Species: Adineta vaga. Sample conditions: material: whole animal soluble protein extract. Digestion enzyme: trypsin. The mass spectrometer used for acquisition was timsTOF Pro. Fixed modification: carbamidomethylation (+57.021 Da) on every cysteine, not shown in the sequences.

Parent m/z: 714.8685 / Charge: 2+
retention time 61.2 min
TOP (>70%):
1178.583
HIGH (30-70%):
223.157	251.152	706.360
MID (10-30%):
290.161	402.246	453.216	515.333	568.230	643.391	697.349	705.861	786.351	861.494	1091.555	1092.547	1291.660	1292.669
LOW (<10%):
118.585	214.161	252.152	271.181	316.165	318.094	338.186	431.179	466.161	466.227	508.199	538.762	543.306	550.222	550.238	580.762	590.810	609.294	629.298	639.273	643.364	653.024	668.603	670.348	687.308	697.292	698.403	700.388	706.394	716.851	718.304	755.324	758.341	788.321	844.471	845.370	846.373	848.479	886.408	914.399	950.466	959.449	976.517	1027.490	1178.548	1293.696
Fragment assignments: y3 at 402.246, y4 at 515.333, y5 at 643.391, y7 at 861.494, y8 at 976.517, y9 at 1091.555, y10 at 1178.583, y11 at 1291.660, b2 at 251.152, b3 at 338.186, b4 at 453.216, b5 at 568.230, b7 at 786.351, b8 at 914.399, b9 at 1027.490, y7-NH3 at 844.471, b5-H2O at 550.222, b6-H2O at 697.292, a2 at 223.157, a8 at 886.408, p-H2O(2+) at 705.861, p-NH3(2+) at 706.360, internal-SDD at 318.094, internal-LSDD at 431.179, y11 M+1 at 1292.669
Candidate: HLSDDFAQLLNR
Match confidence: 0.99
Modified residues: none
Formula: C62H97N19O20
Measured neutral mass: 1427.722 Da